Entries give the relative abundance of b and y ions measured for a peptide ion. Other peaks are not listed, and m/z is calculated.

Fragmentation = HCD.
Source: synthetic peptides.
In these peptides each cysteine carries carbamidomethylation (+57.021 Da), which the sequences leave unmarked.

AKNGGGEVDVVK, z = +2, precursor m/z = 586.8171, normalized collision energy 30
147.113 : 0.120 "y1"
200.139 : 0.030 "b2"
246.181 : 0.070 "y2"
314.182 : 0.170 "b3"
345.250 : 0.060 "y3"
371.204 : 0.030 "b4"
460.277 : 0.050 "y4"
551.299 : 0.220 "y11^2"
559.345 : 0.030 "y5"
614.289 : 0.090 "b7"
713.358 : 0.040 "b8"
745.409 : 0.030 "y7"
802.430 : 0.120 "y8"
828.385 : 0.060 "b9"
859.452 : 1.000 "y9"
927.453 : 0.050 "b10"
1026.521 : 0.020 "b11"

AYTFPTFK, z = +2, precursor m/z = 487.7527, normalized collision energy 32
147.113 : 0.080 "y1"
235.108 : 0.180 "b2"
294.181 : 0.240 "y2"
336.155 : 0.050 "b3"
395.229 : 0.090 "y3"
492.282 : 1.000 "y4"
639.350 : 0.290 "y5"
740.398 : 0.580 "y6"
903.461 : 0.050 "y7"

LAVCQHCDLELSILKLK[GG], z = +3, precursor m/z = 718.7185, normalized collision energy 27
185.128 : 0.310 "b2"
261.156 : 0.350 "y1"
284.197 : 0.090 "b3"
374.240 : 0.340 "y2"
464.813 : 0.080 "y7^2"
492.705 : 0.240 "b8^2"
502.335 : 0.440 "y3"
549.247 : 0.190 "b9^2"
613.768 : 0.770 "b10^2"
615.419 : 1.000 "y4"
670.310 : 0.140 "b11^2"
709.345 : 0.260 "b6"
713.826 : 0.190 "b12^2"
728.503 : 0.450 "y5"
791.935 : 0.090 "y12^2"
815.535 : 0.940 "y6"
928.619 : 0.390 "y7"
935.979 : 0.180 "y14^2"
947.500 : 0.160 "b16^2"
985.514 : 0.330 "y15^2"
1021.032 : 0.130 "y16^2"
1057.662 : 0.120 "y8"
1097.487 : 0.180 "b9"
1226.529 : 0.550 "b10"

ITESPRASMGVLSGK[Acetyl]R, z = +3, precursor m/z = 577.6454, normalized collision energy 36
175.119 : 0.130 "y1"
215.139 : 0.090 "b2"
402.246 : 0.110 "y3"
489.278 : 0.420 "y4"
602.362 : 0.290 "y5"
650.861 : 0.160 "y12^2"
694.377 : 0.500 "y13^2"
758.452 : 0.120 "y7"
758.899 : 0.820 "y14^2"
809.422 : 1.000 "y15^2"
842.437 : 0.020 "b8"
889.492 : 0.020 "y8"
976.524 : 0.050 "y9"
1030.499 : 0.190 "b10"
1047.562 : 0.060 "y10"
1129.567 : 0.110 "b11"

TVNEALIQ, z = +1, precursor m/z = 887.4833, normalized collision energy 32
147.076 : 0.680 "y1"
201.123 : 0.256 "b2"
260.160 : 0.372 "y2"
315.166 : 0.372 "b3"
444.209 : 0.680 "b4"
515.246 : 1.000 "b5"
628.330 : 0.487 "b6"
741.414 : 0.141 "b7"

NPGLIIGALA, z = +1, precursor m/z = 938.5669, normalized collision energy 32
212.103 : 0.260 "b2"
269.124 : 0.450 "b3"
382.208 : 1.000 "b4"
495.293 : 0.630 "b5"
608.377 : 0.180 "b6"
665.398 : 0.120 "b7"
736.435 : 0.280 "b8"

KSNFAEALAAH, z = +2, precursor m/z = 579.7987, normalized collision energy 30
156.077 : 1.000 "y1"
216.134 : 0.070 "b2"
227.114 : 0.310 "y2"
298.151 : 0.200 "y3"
411.235 : 0.080 "y4"
477.246 : 0.070 "b4"
482.272 : 0.090 "y5"
611.315 : 0.110 "y6"
677.325 : 0.060 "b6"
682.352 : 0.250 "y7"
748.362 : 0.130 "b7"
829.420 : 0.100 "y8"
861.446 : 0.120 "b8"
932.484 : 0.200 "b9"
943.463 : 0.120 "y9"
1003.521 : 0.350 "b10"
1030.495 : 0.210 "y10"

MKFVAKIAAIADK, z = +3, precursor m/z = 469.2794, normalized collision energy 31
147.113 : 0.430 "y1"
260.143 : 0.230 "b2"
262.140 : 0.280 "y2"
333.177 : 0.350 "y3"
351.213 : 0.050 "y7^2"
353.209 : 0.020 "b6^2"
407.211 : 0.150 "b3"
409.751 : 0.060 "b7^2"
415.261 : 0.140 "y8^2"
445.270 : 0.030 "b8^2"
446.261 : 0.290 "y4"
450.779 : 0.240 "y9^2"
480.789 : 0.030 "b9^2"
500.314 : 0.220 "y10^2"
506.280 : 0.090 "b4"
517.298 : 0.430 "y5"
573.848 : 1.000 "y11^2"
577.317 : 0.160 "b5"
588.335 : 0.960 "y6"
637.895 : 0.420 "y12^2"
701.419 : 0.510 "y7"
705.412 : 0.110 "b6"
829.514 : 0.130 "y8"
900.551 : 0.280 "y9"
960.570 : 0.030 "b9"
999.620 : 0.040 "y10"

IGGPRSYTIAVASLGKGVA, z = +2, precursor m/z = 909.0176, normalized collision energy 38
171.113 : 0.150 "b2"
189.123 : 0.020 "y2"
228.134 : 0.050 "b3"
325.187 : 0.030 "b4"
374.240 : 0.270 "y4"
431.261 : 0.210 "y5"
473.261 : 0.190 "b9^2"
481.288 : 0.080 "b5"
508.780 : 0.460 "b10^2"
544.345 : 0.070 "y6"
558.314 : 0.150 "b11^2"
568.320 : 0.040 "b6"
593.833 : 0.040 "b12^2"
631.377 : 0.030 "y7"
731.383 : 0.050 "b7"
814.960 : 0.540 "b17^2"
832.431 : 0.350 "b8"
864.494 : 0.050 "b18^2"
945.515 : 0.340 "b9"
1016.552 : 1.000 "b10"
1115.621 : 0.360 "b11"
1186.658 : 0.290 "b12"
1273.690 : 0.350 "b13"
1386.774 : 0.160 "b14"
1443.795 : 0.260 "b15"

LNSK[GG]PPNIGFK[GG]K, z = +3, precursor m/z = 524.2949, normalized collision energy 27
147.113 : 0.090 "y1"
228.134 : 0.280 "b2"
315.166 : 0.090 "b3"
353.716 : 0.050 "y5^2"
389.251 : 0.100 "y2"
433.230 : 0.030 "b7^2"
459.264 : 0.070 "y7^2"
489.772 : 0.020 "b8^2"
507.790 : 0.790 "y8^2"
518.283 : 0.030 "b9^2"
536.319 : 0.170 "y3"
557.304 : 0.100 "b4"
593.341 : 1.000 "y4"
628.859 : 0.140 "y9^2"
654.357 : 0.040 "b5"
672.375 : 0.180 "y10^2"
706.425 : 0.300 "y5"
729.397 : 0.180 "y11^2"
751.410 : 0.050 "b6"
820.468 : 0.100 "y6"
865.453 : 0.170 "b7"
917.520 : 0.140 "y7"
1014.573 : 0.700 "y8"

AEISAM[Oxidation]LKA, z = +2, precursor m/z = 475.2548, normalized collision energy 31
201.087 : 1.000 "b2"
218.150 : 0.180 "y2"
314.171 : 0.060 "b3"
318.673 : 0.030 "y6^2"
331.234 : 0.100 "y3"
375.215 : 0.060 "y7^2"
478.269 : 0.120 "y4"
549.307 : 0.240 "y5"
636.339 : 1.000 "y6"
749.423 : 0.670 "y7"
860.455 : 0.030 "b8"
878.465 : 0.040 "y8"

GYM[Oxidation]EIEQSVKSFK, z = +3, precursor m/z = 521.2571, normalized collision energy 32
147.113 : 0.255 "y1"
221.092 : 0.490 "b2"
255.158 : 0.010 "y4^2"
294.181 : 0.153 "y2"
304.692 : 0.010 "y5^2"
348.208 : 0.071 "y6^2"
368.127 : 0.184 "b3"
381.213 : 0.418 "y3"
412.237 : 0.163 "y7^2"
476.759 : 0.347 "y8^2"
497.170 : 0.092 "b4"
509.308 : 0.357 "y4"
533.301 : 0.459 "y9^2"
597.822 : 0.582 "y10^2"
608.377 : 0.163 "y5"
610.254 : 0.010 "b5"
671.340 : 1.000 "y11^2"
695.409 : 0.490 "y6"
823.467 : 0.337 "y7"
952.510 : 0.673 "y8"
1065.594 : 0.275 "y9"
1194.636 : 0.041 "y10"

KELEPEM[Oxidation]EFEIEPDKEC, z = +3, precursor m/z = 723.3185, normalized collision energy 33
179.048 : 0.280 "y1"
258.145 : 0.100 "b2"
308.091 : 0.040 "y2"
324.637 : 0.220 "y5^2"
371.229 : 0.100 "b3"
436.186 : 0.190 "y3"
500.271 : 0.330 "b4"
501.726 : 0.040 "b8^2"
551.213 : 0.130 "y4"
575.260 : 0.040 "b9^2"
597.324 : 0.020 "b5"
639.782 : 0.030 "b10^2"
648.266 : 1.000 "y5"
726.367 : 0.160 "b6"
777.308 : 0.150 "y6"
873.402 : 0.090 "b7"
890.392 : 0.100 "y7"
1002.445 : 0.230 "b8"
1019.435 : 0.060 "y8"
1020.427 : 0.030 "y16^2"
1149.513 : 0.070 "b9"
1166.503 : 0.020 "y9"
1278.556 : 0.170 "b10"
1391.640 : 0.020 "b11"